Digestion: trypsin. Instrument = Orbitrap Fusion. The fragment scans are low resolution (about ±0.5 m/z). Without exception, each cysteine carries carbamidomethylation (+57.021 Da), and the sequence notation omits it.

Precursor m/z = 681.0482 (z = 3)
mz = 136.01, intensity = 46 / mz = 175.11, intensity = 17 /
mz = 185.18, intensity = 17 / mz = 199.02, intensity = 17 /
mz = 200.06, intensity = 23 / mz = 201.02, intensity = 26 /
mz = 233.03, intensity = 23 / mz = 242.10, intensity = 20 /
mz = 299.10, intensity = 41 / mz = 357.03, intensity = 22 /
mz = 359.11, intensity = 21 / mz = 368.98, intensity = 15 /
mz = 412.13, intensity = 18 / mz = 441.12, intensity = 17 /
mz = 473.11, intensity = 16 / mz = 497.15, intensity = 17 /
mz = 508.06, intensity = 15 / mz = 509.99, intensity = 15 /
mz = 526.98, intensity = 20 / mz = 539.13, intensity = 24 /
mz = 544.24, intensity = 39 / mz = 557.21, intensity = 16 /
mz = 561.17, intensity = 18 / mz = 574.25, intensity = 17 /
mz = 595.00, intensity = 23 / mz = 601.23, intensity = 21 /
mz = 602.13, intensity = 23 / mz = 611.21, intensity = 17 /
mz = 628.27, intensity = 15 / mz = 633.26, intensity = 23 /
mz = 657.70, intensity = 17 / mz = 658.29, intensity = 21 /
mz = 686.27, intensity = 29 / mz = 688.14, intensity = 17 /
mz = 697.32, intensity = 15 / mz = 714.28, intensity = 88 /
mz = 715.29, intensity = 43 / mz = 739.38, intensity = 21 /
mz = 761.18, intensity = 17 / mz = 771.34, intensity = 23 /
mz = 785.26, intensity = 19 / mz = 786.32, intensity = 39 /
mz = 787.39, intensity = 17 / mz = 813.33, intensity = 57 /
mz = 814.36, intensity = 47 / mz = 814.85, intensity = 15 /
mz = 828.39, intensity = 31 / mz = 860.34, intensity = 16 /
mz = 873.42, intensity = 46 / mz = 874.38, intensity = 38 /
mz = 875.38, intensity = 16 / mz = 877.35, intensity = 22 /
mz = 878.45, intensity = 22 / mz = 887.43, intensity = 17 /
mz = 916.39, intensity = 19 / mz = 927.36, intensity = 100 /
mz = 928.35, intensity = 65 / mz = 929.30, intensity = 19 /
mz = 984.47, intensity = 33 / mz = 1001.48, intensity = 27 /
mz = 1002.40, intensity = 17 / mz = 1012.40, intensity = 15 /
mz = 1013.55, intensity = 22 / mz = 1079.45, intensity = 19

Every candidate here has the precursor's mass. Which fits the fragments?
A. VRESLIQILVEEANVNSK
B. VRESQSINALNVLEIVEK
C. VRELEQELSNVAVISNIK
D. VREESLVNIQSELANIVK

VREESLVNIQSELANIVK, option D.

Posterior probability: 99%
What each peak is: y3 = 359.11 | y4 = 473.11 | y5 = 544.24 | y7 = 786.32 | y8 = 873.42 | y9 = 1001.48 | b5 = 601.23 | b6 = 714.28 | b7 = 813.33 | b8 = 927.36 | b11^2+ = 628.27 | b4-NH3 = 497.15 | a6 = 686.27 | b6 iso1 = 715.29 | y7 iso1 = 787.39 | b8 iso1 = 928.35 | y9 iso1 = 1002.40